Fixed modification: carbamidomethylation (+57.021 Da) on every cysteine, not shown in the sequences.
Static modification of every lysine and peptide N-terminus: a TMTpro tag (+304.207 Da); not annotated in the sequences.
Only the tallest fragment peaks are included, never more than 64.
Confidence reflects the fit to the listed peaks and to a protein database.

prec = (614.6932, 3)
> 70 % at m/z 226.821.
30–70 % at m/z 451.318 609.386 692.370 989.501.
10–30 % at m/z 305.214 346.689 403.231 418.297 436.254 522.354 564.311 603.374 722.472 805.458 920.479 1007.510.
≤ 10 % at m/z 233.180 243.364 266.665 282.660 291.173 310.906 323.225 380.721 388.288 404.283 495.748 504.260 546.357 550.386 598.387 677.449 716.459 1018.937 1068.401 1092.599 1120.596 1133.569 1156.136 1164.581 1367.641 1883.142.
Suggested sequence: MQQLDSIISAK
Estimated confidence: 99%
Other candidates: none in contention
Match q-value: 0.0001 | Measured neutral mass: 1841.058 Da
Matched peaks: 305.214 -> tag ion | 436.254 -> b1 | 451.318 -> y1 | 522.354 -> y2 | 564.311 -> b2 | 609.386 -> y3 | 692.370 -> b3 | 722.472 -> y4 | 805.458 -> b4 | 920.479 -> b5 | 989.501 -> b6-H2O | 1007.510 -> b6 | 1092.599 -> a7 | 1120.596 -> b7

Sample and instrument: Protein cleavage by trypsin. The data come from Orbitrap Fusion Lumos.